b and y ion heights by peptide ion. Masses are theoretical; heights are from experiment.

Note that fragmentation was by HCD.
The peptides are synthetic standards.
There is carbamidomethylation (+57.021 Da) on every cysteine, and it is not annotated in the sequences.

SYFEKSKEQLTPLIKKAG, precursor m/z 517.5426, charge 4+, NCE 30
    147.076: 3 (y2)
    251.103: 39 (b2)
    258.679: 5 (y5^2+)
    275.171: 16 (y3)
    363.747: 50 (y7^2+)
    398.171: 7 (b3)
    403.266: 20 (y4)
    414.271: 10 (y8^2+)
    447.894: 4 (b11^3+)
    470.813: 3 (y9^2+)
    471.621: 3 (y13^3+)
    480.245: 3 (b12^3+)
    500.243: 3 (b8^2+)
    514.319: 14 (y14^3+)
    516.350: 21 (y5)
    517.940: 9 (b13^3+)
    527.214: 2 (b4)
    534.842: 3 (y10^2+)
    564.272: 4 (b9^2+)
    599.364: 3 (y11^2+)
    606.356: 100 (y16^3+)
    620.814: 3 (b10^2+)
    629.434: 6 (y6)
    660.710: 5 (y17^3+)
    671.338: 5 (b11^2+)
    706.927: 6 (y13^2+)
    719.864: 2 (b12^2+)
    726.487: 41 (y7)
    770.975: 7 (y14^2+)
    776.406: 4 (b13^2+)
    827.535: 4 (y8)
    835.496: 3 (y15^2+)

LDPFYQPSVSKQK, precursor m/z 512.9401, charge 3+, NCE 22
    229.118: 24 (b2)
    387.229: 2 (y7^2+)
    490.298: 2 (y4)
    532.790: 4 (y9^2+)
    589.367: 1 (y5)
    606.325: 4 (y10^2+)
    654.851: 100 (y11^2+)
    712.364: 7 (y12^2+)
    773.452: 5 (y7)

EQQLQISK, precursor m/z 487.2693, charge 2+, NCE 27
    147.113: 28 (y1)
    234.145: 93 (y2)
    258.108: 22 (b2)
    347.229: 77 (y3)
    358.719: 8 (y6^2+)
    386.167: 6 (b3)
    422.748: 4 (y7^2+)
    475.287: 82 (y4)
    499.251: 2 (b4)
    588.372: 88 (y5)
    627.310: 1 (b5)
    716.430: 100 (y6)

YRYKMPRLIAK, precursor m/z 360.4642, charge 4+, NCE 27
    147.113: 27 (y1)
    218.150: 12 (y2)
    233.162: 5 (y6^3+)
    276.842: 3 (y7^3+)
    300.713: 2 (y5^2+)
    306.169: 6 (b4^2+)
    320.172: 21 (b2)
    332.513: 3 (b7^3+)
    349.240: 100 (y6^2+)
    370.208: 3 (b8^3+)
    371.689: 24 (b5^2+)
    407.902: 4 (b9^3+)
    414.760: 39 (y7^2+)
    425.929: 14 (y10^3+)
    431.581: 4 (b10^3+)
    483.235: 9 (b3)
    498.266: 6 (b7^2+)
    554.808: 7 (b8^2+)
    611.330: 48 (b4)
    697.472: 9 (y6)
    742.370: 3 (b5)

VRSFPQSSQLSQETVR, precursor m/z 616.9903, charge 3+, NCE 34
    175.119: 19 (y1)
    245.642: 1 (b4^2+)
    256.177: 4 (b2)
    274.187: 4 (y2)
    294.169: 11 (b5^2+)
    316.672: 2 (y5^2+)
    343.209: 5 (b3)
    358.198: 14 (b6^2+)
    375.235: 15 (y3)
    401.714: 10 (b7^2+)
    416.730: 1 (y7^2+)
    445.230: 3 (b8^2+)
    490.277: 69 (b4)
    504.278: 21 (y4)
    565.801: 2 (b10^2+)
    587.330: 4 (b5)
    632.336: 24 (y5)
    715.389: 35 (b6)
    719.368: 100 (y6)
    753.881: 2 (y13^2+)
    802.421: 13 (b7)
    832.452: 52 (y7)
    889.453: 11 (b8)
    960.511: 19 (y8)
    1017.511: 23 (b9)
    1047.543: 10 (y9)
    1130.595: 2 (b10)
    1134.575: 10 (y10)
    1217.627: 1 (b11)

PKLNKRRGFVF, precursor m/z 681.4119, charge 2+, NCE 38
    166.086: 27 (y1)
    226.155: 100 (b2)
    265.155: 18 (y2)
    339.239: 45 (b3)
    447.293: 9 (b7^2+)
    453.282: 9 (b4)
    475.804: 18 (b8^2+)
    549.338: 36 (b9^2+)
    568.838: 18 (y9^2+)
    598.872: 36 (b10^2+)
    625.346: 27 (y5)
    632.885: 27 (y10^2+)
    909.542: 9 (y7)

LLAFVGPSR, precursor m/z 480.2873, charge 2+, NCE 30
    175.119: 2 (y1)
    227.175: 43 (b2)
    298.213: 17 (b3)
    331.685: 1 (y6^2+)
    359.204: 7 (y3)
    416.225: 43 (y4)
    445.281: 2 (b4)
    515.294: 36 (y5)
    662.362: 36 (y6)
    733.399: 100 (y7)
    846.483: 10 (y8)

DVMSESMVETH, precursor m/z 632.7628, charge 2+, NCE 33
    156.077: 100 (y1)
    215.103: 34 (b2)
    257.124: 21 (y2)
    346.143: 5 (b3)
    386.167: 13 (y3)
    433.175: 3 (b4)
    485.235: 10 (y4)
    616.276: 6 (y5)
    703.308: 12 (y6)
    832.351: 7 (y7)
    919.383: 17 (y8)
    1050.423: 7 (y9)

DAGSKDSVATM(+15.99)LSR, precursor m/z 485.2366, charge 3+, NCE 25
    175.119: 4 (y1)
    187.071: 44 (b2)
    244.093: 3 (b3)
    261.639: 9 (y4^2+)
    262.151: 31 (y2)
    312.163: 60 (y5^2+)
    331.143: 3 (b7^2+)
    347.681: 30 (y6^2+)
    375.235: 61 (y3)
    380.677: 4 (b8^2+)
    416.196: 8 (b9^2+)
    459.220: 3 (b5)
    466.720: 8 (b10^2+)
    522.270: 63 (y4)
    562.292: 8 (y10^2+)
    605.808: 15 (y11^2+)
    623.318: 97 (y5)
    634.319: 100 (y12^2+)
    661.279: 65 (b7)
    669.838: 4 (y13^2+)
    694.355: 75 (y6)
    760.347: 64 (b8)
    831.384: 32 (b9)
    880.456: 3 (y8)
    932.432: 4 (b10)
    995.483: 5 (y9)

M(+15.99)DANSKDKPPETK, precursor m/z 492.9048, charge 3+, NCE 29
    147.113: 33 (y1)
    248.160: 81 (y2)
    263.070: 29 (b2)
    286.158: 31 (y5^2+)
    334.107: 12 (b3)
    350.205: 21 (y6^2+)
    474.256: 27 (y4)
    515.282: 19 (y9^2+)
    571.309: 100 (y5)
    572.304: 65 (y10^2+)
    607.822: 77 (y11^2+)
    615.277: 21 (b11^2+)
    665.336: 88 (y12^2+)
    699.404: 6 (y6)
    814.430: 8 (y7)

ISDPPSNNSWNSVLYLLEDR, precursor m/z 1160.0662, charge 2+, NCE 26
    175.119: 3 (y1)
    290.146: 4 (y2)
    316.150: 2 (b3)
    413.203: 1 (b4)
    419.188: 7 (y3)
    532.273: 10 (y4)
    597.288: 2 (b6)
    645.357: 10 (y5)
    711.331: 2 (b7)
    808.420: 10 (y6)
    825.374: 2 (b8)
    912.406: 2 (b9)
    921.504: 9 (y7)
    953.968: 4 (y16^2+)
    1002.495: 100 (y17^2+)
    1020.572: 2 (y8)
    1060.008: 6 (y18^2+)
    1098.485: 2 (b10)
    1107.604: 4 (y9)
    1221.647: 5 (y10)
    1398.628: 2 (b13)
    1407.727: 3 (y11)
    1494.759: 5 (y12)
    1511.713: 1 (b14)
    1608.802: 3 (y13)
    1722.845: 1 (y14)
    1809.877: 1 (y15)
    1906.929: 2 (y16)

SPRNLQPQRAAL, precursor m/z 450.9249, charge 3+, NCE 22
    132.102: 5 (y1)
    284.664: 8 (b5^2+)
    328.198: 30 (y6^2+)
    348.693: 44 (b6^2+)
    430.277: 2 (y4)
    455.236: 4 (b4)
    558.336: 2 (y5)
    568.320: 15 (b5)
    574.818: 1 (b10^2+)
    583.841: 1 (y10^2+)
    610.336: 12 (b11^2+)
    655.389: 100 (y6)
    696.379: 17 (b6)

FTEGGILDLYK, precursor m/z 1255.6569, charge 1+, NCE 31
    147.113: 14 (y1)
    310.176: 21 (y2)
    423.260: 45 (y3)
    492.209: 12 (b5)
    538.287: 85 (y4)
    605.293: 32 (b6)
    651.371: 90 (y5)
    718.377: 26 (b7)
    764.455: 13 (y6)
    821.477: 17 (y7)
    833.404: 100 (b8)
    878.498: 70 (y8)
    946.488: 49 (b9)
    1007.541: 36 (y9)
    1108.589: 13 (y10)
    1109.551: 23 (b10)